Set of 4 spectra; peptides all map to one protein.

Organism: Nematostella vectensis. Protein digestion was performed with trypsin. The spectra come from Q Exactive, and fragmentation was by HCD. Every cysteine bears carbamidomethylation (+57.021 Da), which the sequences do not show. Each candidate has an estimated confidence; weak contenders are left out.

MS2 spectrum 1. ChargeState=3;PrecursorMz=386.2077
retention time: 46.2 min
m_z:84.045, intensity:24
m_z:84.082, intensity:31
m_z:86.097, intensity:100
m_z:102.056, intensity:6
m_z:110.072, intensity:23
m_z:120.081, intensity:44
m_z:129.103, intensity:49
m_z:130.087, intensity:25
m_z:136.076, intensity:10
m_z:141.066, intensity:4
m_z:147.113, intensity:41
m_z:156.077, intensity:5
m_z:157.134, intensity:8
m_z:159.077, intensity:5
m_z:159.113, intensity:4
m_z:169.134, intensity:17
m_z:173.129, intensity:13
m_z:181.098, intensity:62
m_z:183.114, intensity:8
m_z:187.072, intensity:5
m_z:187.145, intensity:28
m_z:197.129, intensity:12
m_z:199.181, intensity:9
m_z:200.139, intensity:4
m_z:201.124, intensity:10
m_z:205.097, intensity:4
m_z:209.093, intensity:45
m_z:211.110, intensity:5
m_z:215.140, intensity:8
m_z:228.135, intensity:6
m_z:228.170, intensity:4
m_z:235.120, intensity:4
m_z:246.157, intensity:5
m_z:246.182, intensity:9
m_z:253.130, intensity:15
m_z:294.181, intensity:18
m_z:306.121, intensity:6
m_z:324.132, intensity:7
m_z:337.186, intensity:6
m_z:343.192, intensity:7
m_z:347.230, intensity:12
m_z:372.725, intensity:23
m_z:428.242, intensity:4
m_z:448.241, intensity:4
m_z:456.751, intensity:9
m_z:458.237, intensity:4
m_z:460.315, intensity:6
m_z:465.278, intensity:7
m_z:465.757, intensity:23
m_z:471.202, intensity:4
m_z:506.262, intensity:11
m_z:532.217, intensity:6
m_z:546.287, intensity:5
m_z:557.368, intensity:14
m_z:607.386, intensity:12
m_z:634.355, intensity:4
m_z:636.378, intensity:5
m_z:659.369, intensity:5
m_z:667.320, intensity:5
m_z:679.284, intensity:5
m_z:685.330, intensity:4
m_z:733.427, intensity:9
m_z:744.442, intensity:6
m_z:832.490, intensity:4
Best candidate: EPGEHFLTVK
Confidence in the match: 0.99
Other contenders: none
Ion assignments: imm. E-H2O = 84.045; imm. K-NH3 = 84.082; imm. L/I = 86.097; a_1 = 102.056; imm. H = 110.072; imm. F = 120.081; y_1-H2O = 129.103; y_1-NH3 = 130.087; y_1 = 147.113; internal GE-CO = 159.077; internal TV-CO = 173.129; internal TV-H2O = 183.114; internal GE = 187.072; internal LT-CO = 187.145; internal LT-H2O = 197.129; internal TV = 201.124; b_2-H2O = 209.093; internal LT = 215.140; y_2-H2O = 228.170; y_2 = 246.182; internal GEH-H2O = 306.121; internal GEH = 324.132; y_9+++ = 343.192; y_3 = 347.230; y_6++ = 372.725; y_7-H2O++ = 428.242; y_8-H2O++ = 456.751; y_4 = 460.315; y_8++ = 465.757; internal GEHF = 471.202; b_5-H2O = 532.217; y_5 = 607.386; b_6-H2O = 679.284; y_6 = 744.442

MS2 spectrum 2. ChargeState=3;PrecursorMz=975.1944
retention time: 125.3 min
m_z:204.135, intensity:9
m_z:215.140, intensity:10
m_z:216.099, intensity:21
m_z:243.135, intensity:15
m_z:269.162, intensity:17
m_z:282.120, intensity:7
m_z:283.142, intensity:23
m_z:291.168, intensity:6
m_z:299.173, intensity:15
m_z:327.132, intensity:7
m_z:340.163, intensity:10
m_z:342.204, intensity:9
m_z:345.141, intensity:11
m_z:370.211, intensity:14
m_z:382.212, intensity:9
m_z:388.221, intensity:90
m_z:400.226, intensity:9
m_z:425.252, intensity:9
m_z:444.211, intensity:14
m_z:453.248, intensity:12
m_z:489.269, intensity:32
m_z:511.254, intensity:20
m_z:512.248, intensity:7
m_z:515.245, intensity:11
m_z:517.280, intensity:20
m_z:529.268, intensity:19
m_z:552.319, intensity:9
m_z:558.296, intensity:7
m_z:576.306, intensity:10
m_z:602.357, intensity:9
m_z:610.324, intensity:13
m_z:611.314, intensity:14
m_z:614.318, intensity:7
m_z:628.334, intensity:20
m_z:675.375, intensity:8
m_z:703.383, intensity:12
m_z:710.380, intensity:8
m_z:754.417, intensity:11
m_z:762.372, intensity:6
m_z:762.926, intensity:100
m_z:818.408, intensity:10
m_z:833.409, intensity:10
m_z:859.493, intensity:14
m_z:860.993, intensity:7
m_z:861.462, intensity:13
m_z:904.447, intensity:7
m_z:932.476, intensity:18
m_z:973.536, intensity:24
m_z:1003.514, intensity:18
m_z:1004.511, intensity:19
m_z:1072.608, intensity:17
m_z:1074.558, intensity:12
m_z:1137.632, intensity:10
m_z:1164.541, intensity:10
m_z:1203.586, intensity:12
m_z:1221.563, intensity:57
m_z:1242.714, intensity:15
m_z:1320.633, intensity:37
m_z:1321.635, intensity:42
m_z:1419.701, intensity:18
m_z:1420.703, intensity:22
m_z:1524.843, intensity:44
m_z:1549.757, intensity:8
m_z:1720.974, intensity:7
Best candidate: ELVYAVDAAAAEPVPGQGLVNGSLLTPSGK
Confidence in the match: 0.98
Other contenders: none
Ion assignments: y_2 = 204.135; a_2 = 215.140; b_2 = 243.135; internal PGQ = 283.142; y_3 = 291.168; internal QGL = 299.173; internal PGQG = 340.163; b_3 = 342.204; y_4-H2O = 370.211; internal VPGQ = 382.212; y_4 = 388.221; internal PGQGL = 453.248; y_5 = 489.269; internal PGQGLV = 552.319; b_5-H2O = 558.296; b_5 = 576.306; y_6 = 602.357; b_6 = 675.375; y_16-NH3++ = 754.417; y_16++ = 762.926; y_9 = 859.493; y_18++ = 860.993; y_27+++ = 861.462; b_9 = 932.476; y_10 = 973.536; b_10 = 1003.514; b_10 13C = 1004.511; y_11 = 1072.608; b_11 = 1074.558; b_12 = 1203.586; y_13 = 1242.714; y_16 = 1524.843; y_18 = 1720.974

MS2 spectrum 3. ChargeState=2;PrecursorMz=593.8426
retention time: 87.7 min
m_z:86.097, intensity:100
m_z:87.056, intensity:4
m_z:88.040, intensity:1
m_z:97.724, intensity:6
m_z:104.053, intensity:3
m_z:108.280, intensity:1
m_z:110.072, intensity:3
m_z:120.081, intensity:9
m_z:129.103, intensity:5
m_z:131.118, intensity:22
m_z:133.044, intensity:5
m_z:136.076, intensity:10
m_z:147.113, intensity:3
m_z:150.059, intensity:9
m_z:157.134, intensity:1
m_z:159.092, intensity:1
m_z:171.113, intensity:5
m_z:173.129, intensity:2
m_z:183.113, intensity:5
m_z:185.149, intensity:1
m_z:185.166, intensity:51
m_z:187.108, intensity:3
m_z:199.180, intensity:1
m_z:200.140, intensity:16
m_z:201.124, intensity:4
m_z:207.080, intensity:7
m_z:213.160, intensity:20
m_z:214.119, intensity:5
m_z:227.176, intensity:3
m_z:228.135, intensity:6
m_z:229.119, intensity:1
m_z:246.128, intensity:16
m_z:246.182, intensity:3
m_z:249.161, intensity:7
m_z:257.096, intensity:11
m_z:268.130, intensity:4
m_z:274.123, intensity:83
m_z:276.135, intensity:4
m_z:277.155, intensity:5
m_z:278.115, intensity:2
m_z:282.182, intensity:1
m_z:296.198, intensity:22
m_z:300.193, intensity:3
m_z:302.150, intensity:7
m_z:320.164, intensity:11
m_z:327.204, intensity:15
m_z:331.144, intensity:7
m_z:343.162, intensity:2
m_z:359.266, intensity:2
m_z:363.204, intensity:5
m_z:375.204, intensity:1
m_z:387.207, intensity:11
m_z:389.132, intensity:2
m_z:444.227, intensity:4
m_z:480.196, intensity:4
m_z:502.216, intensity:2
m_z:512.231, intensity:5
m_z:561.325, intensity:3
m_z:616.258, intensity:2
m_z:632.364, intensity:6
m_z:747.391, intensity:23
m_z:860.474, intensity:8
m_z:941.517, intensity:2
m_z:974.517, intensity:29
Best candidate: LVNIDASDIVK
Confidence in the match: 0.99
Other contenders: none
Ion assignments: imm. L/I = 86.097; imm. N = 87.056; imm. D = 88.040; y_1-H2O = 129.103; y_1 = 147.113; a_2 = 185.166; internal NI-CO = 200.140; internal ID-CO = 201.124; b_2 = 213.160; internal VN = 214.119; internal NI = 228.135; internal ID = 229.119; y_2 = 246.182; b_3 = 327.204; internal NID = 343.162; y_3 = 359.266; internal DASD = 389.132; y_5 = 561.325; y_6 = 632.364; y_7 = 747.391; y_8 = 860.474; y_9 = 974.517

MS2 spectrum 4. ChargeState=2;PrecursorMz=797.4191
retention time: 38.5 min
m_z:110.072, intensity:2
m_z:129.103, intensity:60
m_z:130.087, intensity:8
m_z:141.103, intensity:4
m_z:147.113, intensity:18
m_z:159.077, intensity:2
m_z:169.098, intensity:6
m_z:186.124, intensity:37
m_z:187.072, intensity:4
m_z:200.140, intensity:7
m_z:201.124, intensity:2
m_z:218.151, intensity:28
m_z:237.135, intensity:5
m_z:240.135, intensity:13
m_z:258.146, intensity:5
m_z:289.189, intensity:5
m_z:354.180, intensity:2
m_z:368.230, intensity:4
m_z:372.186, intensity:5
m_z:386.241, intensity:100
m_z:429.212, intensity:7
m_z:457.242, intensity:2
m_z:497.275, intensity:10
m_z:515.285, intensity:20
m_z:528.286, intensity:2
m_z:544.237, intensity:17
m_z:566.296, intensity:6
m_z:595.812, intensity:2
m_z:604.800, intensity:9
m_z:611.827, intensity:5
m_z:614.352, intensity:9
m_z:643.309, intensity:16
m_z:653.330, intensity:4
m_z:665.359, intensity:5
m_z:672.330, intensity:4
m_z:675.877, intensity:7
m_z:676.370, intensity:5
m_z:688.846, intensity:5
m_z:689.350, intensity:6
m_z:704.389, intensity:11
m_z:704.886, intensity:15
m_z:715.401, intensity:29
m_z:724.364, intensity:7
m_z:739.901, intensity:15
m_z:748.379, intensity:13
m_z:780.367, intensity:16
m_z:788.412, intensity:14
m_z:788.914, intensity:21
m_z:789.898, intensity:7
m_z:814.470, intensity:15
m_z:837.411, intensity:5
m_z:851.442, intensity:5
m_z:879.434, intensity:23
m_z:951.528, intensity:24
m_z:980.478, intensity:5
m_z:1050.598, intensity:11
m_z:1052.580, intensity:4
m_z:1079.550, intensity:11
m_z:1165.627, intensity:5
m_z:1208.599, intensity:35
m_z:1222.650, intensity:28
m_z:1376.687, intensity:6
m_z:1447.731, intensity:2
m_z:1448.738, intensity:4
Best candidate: DAGKGDVHVTVEPAAK
Confidence in the match: 0.99
Other contenders: none
Ion assignments: imm. H = 110.072; y_1-H2O = 129.103; y_1-NH3 = 130.087; internal PA-CO = 141.103; y_1 = 147.113; a_2 = 159.077; internal PA = 169.098; internal GK = 186.124; b_2 = 187.072; y_2-H2O = 200.140; y_2-NH3 = 201.124; y_2 = 218.151; internal VH = 237.135; internal PAA = 240.135; y_3 = 289.189; b_4-H2O = 354.180; y_4-H2O = 368.230; b_4 = 372.186; y_4 = 386.241; b_5 = 429.212; y_5-H2O = 497.275; y_5 = 515.285; b_6 = 544.237; b_12++ = 604.800; y_12++ = 611.827; y_6 = 614.352; b_7 = 643.309; b_13++ = 653.330; y_13++ = 675.877; b_14++ = 688.846; b_14++ 13C = 689.350; y_14++ = 704.389; y_14++ 13C = 704.886; y_7 = 715.401; b_15++ = 724.364; y_15++ = 739.901; b_8 = 780.367; precursor-H2O++ = 788.412; precursor-NH3++ = 788.914; y_8 = 814.470; a_9 = 851.442; b_9 = 879.434; y_9 = 951.528; b_10 = 980.478; y_10 = 1050.598; b_11 = 1079.550; y_11 = 1165.627; b_12 = 1208.599; y_12 = 1222.650; b_14 = 1376.687; b_15 = 1447.731

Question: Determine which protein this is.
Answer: Calponin-homology (CH) domain-containing protein (NEMVEDRAFT_v1g239614, A7RNL3).